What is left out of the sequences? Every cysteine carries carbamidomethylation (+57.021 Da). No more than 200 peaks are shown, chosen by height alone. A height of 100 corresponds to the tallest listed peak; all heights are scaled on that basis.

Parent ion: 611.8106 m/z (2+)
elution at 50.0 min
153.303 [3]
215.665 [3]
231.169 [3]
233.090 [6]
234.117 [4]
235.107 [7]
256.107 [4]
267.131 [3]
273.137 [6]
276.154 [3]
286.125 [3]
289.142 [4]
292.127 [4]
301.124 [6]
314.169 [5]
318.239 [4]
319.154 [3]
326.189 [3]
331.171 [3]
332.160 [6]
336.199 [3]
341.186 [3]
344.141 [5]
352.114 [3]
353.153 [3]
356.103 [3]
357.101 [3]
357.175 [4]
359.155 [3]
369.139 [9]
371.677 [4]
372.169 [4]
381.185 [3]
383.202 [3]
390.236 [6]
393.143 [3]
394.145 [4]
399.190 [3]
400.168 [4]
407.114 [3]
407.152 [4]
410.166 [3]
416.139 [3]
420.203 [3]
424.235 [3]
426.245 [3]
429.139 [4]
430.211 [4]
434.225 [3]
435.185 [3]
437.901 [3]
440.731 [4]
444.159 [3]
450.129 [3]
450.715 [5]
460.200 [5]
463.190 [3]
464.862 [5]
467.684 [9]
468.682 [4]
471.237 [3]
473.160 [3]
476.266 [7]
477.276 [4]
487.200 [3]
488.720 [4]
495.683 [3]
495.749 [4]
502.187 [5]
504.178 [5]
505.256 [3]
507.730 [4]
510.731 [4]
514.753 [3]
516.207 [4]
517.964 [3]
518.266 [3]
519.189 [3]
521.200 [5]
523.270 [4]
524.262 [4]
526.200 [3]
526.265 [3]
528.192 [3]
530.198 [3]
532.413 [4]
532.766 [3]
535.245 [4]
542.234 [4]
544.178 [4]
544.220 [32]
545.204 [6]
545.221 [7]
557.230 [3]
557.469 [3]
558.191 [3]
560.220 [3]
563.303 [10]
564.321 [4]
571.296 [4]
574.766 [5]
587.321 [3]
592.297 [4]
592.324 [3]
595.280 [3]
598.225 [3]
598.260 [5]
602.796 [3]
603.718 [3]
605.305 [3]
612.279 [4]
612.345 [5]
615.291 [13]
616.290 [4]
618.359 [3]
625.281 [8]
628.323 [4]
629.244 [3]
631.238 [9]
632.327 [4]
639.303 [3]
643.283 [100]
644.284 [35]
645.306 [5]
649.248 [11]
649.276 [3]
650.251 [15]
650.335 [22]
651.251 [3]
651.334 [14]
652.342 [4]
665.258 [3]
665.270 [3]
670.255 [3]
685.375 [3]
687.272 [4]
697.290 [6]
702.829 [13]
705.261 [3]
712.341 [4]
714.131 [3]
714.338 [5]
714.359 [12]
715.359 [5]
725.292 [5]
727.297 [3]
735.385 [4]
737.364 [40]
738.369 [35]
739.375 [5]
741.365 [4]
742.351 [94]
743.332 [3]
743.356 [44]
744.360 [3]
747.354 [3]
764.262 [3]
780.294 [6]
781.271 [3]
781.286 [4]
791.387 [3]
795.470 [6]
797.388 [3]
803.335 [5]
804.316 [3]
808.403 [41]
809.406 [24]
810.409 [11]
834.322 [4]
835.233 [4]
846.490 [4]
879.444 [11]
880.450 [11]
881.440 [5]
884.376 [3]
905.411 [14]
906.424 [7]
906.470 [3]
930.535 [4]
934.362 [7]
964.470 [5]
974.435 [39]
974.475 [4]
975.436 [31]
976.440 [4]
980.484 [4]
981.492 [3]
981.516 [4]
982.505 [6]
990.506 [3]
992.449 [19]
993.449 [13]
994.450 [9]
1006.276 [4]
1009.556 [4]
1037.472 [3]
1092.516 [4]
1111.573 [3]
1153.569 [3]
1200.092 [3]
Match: HYAGDVVYSVI
Confidence: confident
Mass error: +3.0 ppm; Intensity explained: 38%; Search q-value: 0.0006; Protein match: Unconventional myosin-Id (MYO1D, O94832); Measured neutral mass: 1221.607 Da; Specificity: one end was not made by the enzyme
Peaks accounted for: 643.28 -> b6, 742.35 -> b7, 743.36 -> b7 iso1, 974.44 -> b9-H2O, 644.28 -> b6 iso1, 544.22 -> b5, 975.44 -> b9-H2O iso1, 992.45 -> b9, 905.41 -> b8, 993.45 -> b9 iso1, 615.29 -> a6, 714.36 -> a7, 994.45 -> b9 iso2, 625.28 -> b6-H2O, 545.22 -> b5 iso1, 273.14 -> a2, 301.12 -> b2, 715.36 -> a7 iso1, 314.17 -> DVV internal, 371.68 -> b7²⁺, 372.17 -> b3, 976.44 -> b9-H2O iso2, 292.13 -> YAG internal, 407.15 -> YAGD internal, 616.29 -> a6 iso1, 602.80 -> parent-H2O²⁺, 526.20 -> b5-H2O, 744.36 -> b7 iso2, 231.17 -> y2

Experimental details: Sample from Homo sapiens. Recorded for this sample: strain: FreeStyle 293-F; material: cells; treatment: vehicle (DMSO); time: 10 min. Cleaved with trypsin.